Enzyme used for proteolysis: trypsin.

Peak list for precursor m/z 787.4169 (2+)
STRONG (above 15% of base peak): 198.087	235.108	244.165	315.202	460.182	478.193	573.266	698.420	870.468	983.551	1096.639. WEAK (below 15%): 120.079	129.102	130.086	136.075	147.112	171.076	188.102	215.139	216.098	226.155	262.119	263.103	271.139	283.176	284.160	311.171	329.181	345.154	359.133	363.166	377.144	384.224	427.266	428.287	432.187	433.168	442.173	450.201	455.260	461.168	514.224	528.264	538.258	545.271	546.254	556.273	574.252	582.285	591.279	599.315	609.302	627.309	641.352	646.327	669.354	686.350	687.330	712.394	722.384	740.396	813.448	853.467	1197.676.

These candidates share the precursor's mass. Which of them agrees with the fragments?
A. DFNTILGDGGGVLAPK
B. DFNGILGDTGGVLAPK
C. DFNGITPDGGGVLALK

A

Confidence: very high, 99%
Peak labels:
120.079	imm(F)
129.102	y1-H2O+
130.086	y1-NH3+
147.112	y1+
188.102	int(NT-CO)
198.087	int(NT-H2O)
215.139	int(TI)
216.098	int(NT)
226.155	y2-H2O+
235.108	a2+
244.165	y2+
262.119	int(FN)
263.103	b2+
271.139	int(GGGV)
311.171	int(NTI-H2O)
315.202	y3+
329.181	int(NTI)
345.154	int(FNT-H2O)
359.133	b3-H2O+
363.166	int(FNT)
377.144	b3+
428.287	y4+
450.201	a4+
460.182	b4-H2O+
461.168	b4-NH3+
478.193	b4+
573.266	b5-H2O+
574.252	b5-NH3+
591.279	b5+
686.350	b6-H2O+
687.330	b6-NH3+
698.420	y8+
813.448	y9+
870.468	y10+
983.551	y11+
1096.639	y12+
1197.676	y13+